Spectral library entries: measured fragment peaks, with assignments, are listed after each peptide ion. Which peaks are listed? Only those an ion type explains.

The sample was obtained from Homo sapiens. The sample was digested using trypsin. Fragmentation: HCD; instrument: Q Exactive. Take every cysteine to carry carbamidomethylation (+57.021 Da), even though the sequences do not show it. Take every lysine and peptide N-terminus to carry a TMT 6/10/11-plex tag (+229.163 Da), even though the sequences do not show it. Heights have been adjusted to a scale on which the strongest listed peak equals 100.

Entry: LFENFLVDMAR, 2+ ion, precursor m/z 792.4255
[
120.08  22 = immonium F
158.09  9 = y_1-NH3
175.12  43 = y_1
203.08  2 = MA internal
215.10  5 = VD internal
229.13  8 = y_2-NH3
230.17  100 = intact tag
246.16  3 = y_2
262.12  3 = NF internal
277.12  5 = FE internal
315.26  29 = a_1
328.19  3 = LVD internal
343.25  30 = b_1
360.17  6 = y_3-NH3
375.20  5 = NFL internal
377.20  70 = y_3
391.16  7 = FEN internal
462.33  7 = a_2
490.32  16 = b_2
492.22  5 = y_4
591.29  5 = y_5
591.37  6 = a_3
619.36  18 = b_3
733.41  33 = b_4
851.44  2 = y_7
852.49  13 = a_5
880.48  32 = b_5
965.49  8 = y_8
993.56  16 = b_6
1092.63  2 = b_7
1094.53  7 = y_9
1207.66  14 = b_8
1241.59  15 = y_10
]
Confidence: 99%

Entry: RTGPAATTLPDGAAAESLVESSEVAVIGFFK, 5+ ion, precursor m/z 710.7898
[
120.08  18 = immonium F
143.08  4 = AA internal
171.11  5 = VA internal
199.07  11 = ES-H2O internal
201.09  8 = AE internal
201.12  6 = SL internal
213.09  11 = PD internal
217.08  8 = ES internal
229.12  8 = VE internal
230.17  17 = intact tag
270.11  35 = PDG internal
286.10  6 = ESS-H2O internal
288.12  4 = AES internal
304.11  5 = ESS internal
316.15  7 = VES internal
341.15  10 = PDGA internal
376.28  50 = y_1
387.19  4 = SEVA internal
412.18  4 = PDGAA internal
484.28  10 = b_8-H2O^2+
493.28  23 = b_8^2+
523.34  61 = y_2
540.82  10 = b_9-H2O^2+
549.83  96 = b_9^2+
655.87  35 = b_11^2+
670.41  32 = y_3
684.38  77 = b_12^2+
719.90  80 = b_13^2+
727.43  100 = y_4
755.42  55 = b_14^2+
790.93  23 = b_15^2+
840.52  40 = y_5
855.46  16 = b_16^2+
889.97  33 = b_17-H2O^2+
898.97  15 = b_17^2+
939.59  12 = y_6
946.51  6 = b_18-H2O^2+
955.51  11 = b_18^2+
985.56  6 = b_8
1005.05  6 = b_19^2+
1010.62  12 = y_7
1070.66  8 = a_9
1098.65  20 = b_9
]
Confidence: 99%

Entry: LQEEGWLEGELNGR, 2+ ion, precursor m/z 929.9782
[
158.09  8 = y_1-NH3
159.09  10 = immonium W
175.12  21 = y_1
230.17  100 = intact tag
232.14  6 = y_2
243.13  6 = LE internal
315.26  26 = a_1
316.11  5 = EEG internal
329.16  9 = y_3-NH3
343.25  34 = b_1
346.18  5 = y_3
443.32  5 = a_2
459.27  23 = y_4
471.31  22 = b_2
572.36  12 = a_3
600.36  25 = b_3
645.33  34 = y_6
701.40  7 = a_4
729.40  20 = b_4
774.38  9 = y_7
786.42  25 = b_5
887.46  9 = y_8
920.97  11 = p-H2O^2+
921.47  17 = p-NH3^2+
944.51  16 = a_6
972.50  29 = b_6
1073.54  3 = y_9
1085.58  11 = b_7
1130.56  25 = y_10
1214.62  13 = b_8
1259.60  16 = y_11
1271.65  7 = b_9
1388.65  11 = y_12
1400.69  10 = b_10
1499.68  12 = y_13-NH3
1516.70  13 = y_13
]
Confidence: 99%

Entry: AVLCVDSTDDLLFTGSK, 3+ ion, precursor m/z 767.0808
[
120.08  43 = immonium F
133.04  8 = immonium C(cam)
171.08  6 = ST-H2O internal
189.09  10 = ST internal
215.10  9 = VD internal
221.13  4 = FT-CO internal
230.17  69 = intact tag
249.12  6 = FT internal
273.21  6 = a_1
286.10  10 = DST-H2O internal
301.21  18 = b_1
304.11  4 = DST internal
314.10  6 = TDD-H2O internal
332.11  23 = TDD internal
372.28  7 = a_2
376.28  57 = y_1
400.28  44 = b_2
419.14  17 = DSTD internal
463.31  39 = y_2
502.32  4 = y_3-H2O
513.36  60 = b_3
520.33  100 = y_3
621.38  82 = y_4
645.40  14 = a_4
673.39  92 = b_4
744.46  7 = a_5
750.44  12 = y_5-H2O
772.46  58 = b_5
881.53  17 = y_6
887.49  78 = b_6
956.51  10 = b_7-H2O
974.52  27 = b_7
1305.62  81 = b_10
1418.70  6 = b_11
1419.70  6 = b_11 iso1
]
Confidence: 99%

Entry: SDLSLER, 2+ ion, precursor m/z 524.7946
[
158.09  11 = y_1-NH3
173.13  4 = LS-CO internal
175.12  89 = y_1
201.12  4 = LS internal
230.17  100 = intact tag
243.13  3 = LE internal
287.13  10 = y_2-NH3
289.21  13 = a_1
304.16  6 = y_2
317.20  4 = b_1
400.22  5 = y_3-NH3
432.23  66 = b_2
504.28  5 = y_4
515.79  6 = p-H2O^2+
545.32  21 = b_3
604.35  11 = a_4
614.33  24 = b_4-H2O
617.36  55 = y_5
632.34  67 = b_4
717.43  6 = a_5
727.42  5 = b_5-H2O
732.39  4 = y_6
745.43  21 = b_5
846.47  4 = a_6
874.47  16 = b_6
]
Confidence: 99%